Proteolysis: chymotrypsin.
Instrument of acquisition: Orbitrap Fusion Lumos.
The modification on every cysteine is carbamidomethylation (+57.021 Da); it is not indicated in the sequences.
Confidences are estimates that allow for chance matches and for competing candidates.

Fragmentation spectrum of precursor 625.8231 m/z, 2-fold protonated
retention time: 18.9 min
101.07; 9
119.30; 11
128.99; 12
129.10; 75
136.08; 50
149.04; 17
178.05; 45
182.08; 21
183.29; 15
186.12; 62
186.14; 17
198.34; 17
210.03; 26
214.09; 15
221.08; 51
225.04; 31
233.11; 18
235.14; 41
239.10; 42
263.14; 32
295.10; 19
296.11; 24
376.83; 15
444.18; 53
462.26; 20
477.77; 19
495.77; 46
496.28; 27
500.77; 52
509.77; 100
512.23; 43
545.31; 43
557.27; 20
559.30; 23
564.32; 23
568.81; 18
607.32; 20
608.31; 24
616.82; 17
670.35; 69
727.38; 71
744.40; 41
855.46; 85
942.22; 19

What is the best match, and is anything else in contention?
1. RDGDILGKYVD - 0.99

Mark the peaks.
136.08 → immonium Y
233.11 → y2+
444.18 → b4+
500.77 → b9-H2O++
509.77 → b9++
557.27 → b5+
559.30 → b10++
616.82 → prec-H2O++
670.35 → b6+
727.38 → b7+
855.46 → b8+

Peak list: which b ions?
b4, b5, b6, b7, b8, b9 and b10.

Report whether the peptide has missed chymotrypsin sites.
2, namely after L6 and Y9.

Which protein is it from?
10 kDa heat shock protein, mitochondrial (HSPE1, P61604), residues 92 to 102.

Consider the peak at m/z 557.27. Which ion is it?
Identity of m/z 557.27: b5+ - the first 5 residues (RDGDI), charge 1+.